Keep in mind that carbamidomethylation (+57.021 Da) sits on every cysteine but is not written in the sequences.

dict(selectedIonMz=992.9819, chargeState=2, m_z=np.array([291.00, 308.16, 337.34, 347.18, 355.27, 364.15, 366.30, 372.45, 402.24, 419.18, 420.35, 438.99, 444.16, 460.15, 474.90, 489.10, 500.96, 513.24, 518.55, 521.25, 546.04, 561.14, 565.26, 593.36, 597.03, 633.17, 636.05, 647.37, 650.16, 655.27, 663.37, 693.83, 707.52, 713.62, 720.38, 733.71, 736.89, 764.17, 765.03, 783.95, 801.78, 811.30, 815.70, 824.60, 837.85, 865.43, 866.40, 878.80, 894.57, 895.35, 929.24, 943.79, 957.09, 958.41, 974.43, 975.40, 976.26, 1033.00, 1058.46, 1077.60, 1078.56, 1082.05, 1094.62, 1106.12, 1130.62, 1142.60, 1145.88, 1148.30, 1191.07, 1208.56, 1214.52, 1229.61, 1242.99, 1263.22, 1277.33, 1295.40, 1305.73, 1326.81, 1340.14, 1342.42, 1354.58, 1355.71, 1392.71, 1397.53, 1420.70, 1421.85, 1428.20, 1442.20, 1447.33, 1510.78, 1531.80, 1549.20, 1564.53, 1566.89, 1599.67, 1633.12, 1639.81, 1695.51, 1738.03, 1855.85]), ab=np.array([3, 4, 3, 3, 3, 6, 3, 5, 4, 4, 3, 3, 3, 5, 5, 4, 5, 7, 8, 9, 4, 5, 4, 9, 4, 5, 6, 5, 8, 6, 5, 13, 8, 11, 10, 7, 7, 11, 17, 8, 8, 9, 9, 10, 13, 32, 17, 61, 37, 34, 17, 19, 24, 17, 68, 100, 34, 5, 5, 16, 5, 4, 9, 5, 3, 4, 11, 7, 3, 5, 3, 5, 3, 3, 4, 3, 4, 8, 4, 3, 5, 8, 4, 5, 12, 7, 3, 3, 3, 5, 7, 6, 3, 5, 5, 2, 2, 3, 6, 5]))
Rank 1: GNHKQDEVSTEELGNVTK
Est. probability: 90%
Precursor error: -0.3 ppm
Intensity explained: 9%
Backbone bonds with an ion: 6 of 17
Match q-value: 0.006
Source protein: UBP3-associated protein BRE5 (BRE5, P53741)
Protein positions: 244-261
Observed mass: 1983.949 Da
Order not shown by the fragments: G1-Q5, E7-V8, S9-E12, G14-N15, V16-K18
Fragment ions:
m/z 291.00: b3-H2O+
m/z 347.18: y3+
m/z 419.18: b4-H2O+
m/z 444.16: y4-NH3+
m/z 518.55: y5+
m/z 565.26: b5+
m/z 663.37: b6-NH3+
m/z 1077.60: y10+
m/z 1208.56: b11-NH3+
m/z 1305.73: y12+
m/z 1354.58: b12+
m/z 1420.70: y13+
m/z 1421.85: y13+ iso1
m/z 1531.80: y14-NH3+

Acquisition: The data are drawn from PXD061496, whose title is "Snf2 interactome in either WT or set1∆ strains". Sample: Saccharomyces cerevisiae. Sample details: material: Snf2-GFP affinity purification; extract: GFP nanobody pull-down, in-gel trypsin digest. Enzyme: trypsin. Mass spectrometer: Orbitrap Fusion. Fragment tolerance: 0.5 m/z.